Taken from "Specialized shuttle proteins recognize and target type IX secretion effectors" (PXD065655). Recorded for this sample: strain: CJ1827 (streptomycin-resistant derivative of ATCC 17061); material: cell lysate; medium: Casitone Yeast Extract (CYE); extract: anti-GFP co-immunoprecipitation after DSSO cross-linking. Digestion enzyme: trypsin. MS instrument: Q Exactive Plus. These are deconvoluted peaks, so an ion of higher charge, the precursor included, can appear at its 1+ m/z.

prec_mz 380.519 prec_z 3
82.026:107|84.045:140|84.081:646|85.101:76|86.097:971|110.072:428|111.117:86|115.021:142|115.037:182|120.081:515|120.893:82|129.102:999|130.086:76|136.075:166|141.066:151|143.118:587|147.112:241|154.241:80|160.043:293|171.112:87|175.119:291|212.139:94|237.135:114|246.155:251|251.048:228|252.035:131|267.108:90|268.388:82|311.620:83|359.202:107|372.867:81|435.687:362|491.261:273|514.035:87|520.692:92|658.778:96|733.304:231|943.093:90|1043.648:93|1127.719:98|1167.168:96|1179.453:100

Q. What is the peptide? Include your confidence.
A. GLVHENDEAR - 98%

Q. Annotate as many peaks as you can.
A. 175.119 y1, 246.155 y2, 733.304 y6, 435.687 y7²⁺, 171.112 b2, 143.118 a2, 84.045 Imm-E-H2O, 86.097 Imm-L/I, 110.072 Imm-H

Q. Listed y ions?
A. y1, y2, y6 and y7.